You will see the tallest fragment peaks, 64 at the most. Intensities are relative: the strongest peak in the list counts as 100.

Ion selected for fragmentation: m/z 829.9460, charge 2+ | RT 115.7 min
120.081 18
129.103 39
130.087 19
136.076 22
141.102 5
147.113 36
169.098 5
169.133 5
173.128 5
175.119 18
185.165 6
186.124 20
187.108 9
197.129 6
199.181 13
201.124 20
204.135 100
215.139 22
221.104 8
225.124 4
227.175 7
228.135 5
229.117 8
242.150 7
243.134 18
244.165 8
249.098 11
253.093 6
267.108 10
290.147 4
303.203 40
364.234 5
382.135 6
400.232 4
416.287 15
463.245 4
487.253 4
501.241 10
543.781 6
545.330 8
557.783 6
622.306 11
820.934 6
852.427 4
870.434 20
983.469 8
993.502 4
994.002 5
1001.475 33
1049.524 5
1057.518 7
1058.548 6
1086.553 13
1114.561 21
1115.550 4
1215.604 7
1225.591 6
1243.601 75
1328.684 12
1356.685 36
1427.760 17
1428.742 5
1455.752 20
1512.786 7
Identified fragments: y_1 +K 147.113, y_2 +G 204.135, y_3 +V 303.203, y_4 +L 416.287, y_5 +E 545.330, b_2 +EI 243.134, b_7 870.434, b_8 +M 1001.475, b_8++ 501.241, b_9 +I 1114.561, b_9++ 557.783, b_10 +E 1243.601, b_10++ 622.306, b_11 +L 1356.685, b_12 +V 1455.752, b_13 +G 1512.786, y_1-H2O 129.103, y_1-NH3 130.087, y_2-H2O 186.124, y_2-NH3 187.108, b_2-H2O 225.124, b_7-H2O 852.427, b_8-H2O 983.469, b_10-H2O 1225.591, a_2 215.139, a_10 1215.604, a_11 1328.684, a_12 1427.760, parent-H2O++ 820.934, internal IL-CO 199.181, internal IL 227.175, internal LN 228.135
Ranked matches: {"EILNREDMIELVGK": "99%"}
Mods: none | Chemical formula: C71H123N19O24S | Explained intensity: 72% | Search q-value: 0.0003 | Protein match: AFG3-like protein spg-7 (spg-7, Q9N3T5) | Residues: 719-732 | Observed mass: 1657.877 Da | Order taken from the database: E1-I2, L3-D7

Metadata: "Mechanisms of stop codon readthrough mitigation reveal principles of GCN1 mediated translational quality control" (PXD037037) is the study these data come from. Species in the dataset: Caenorhabditis elegans and Homo sapiens. Digestion: trypsin. Acquisition details: instrument Q Exactive HF, fragmentation HCD.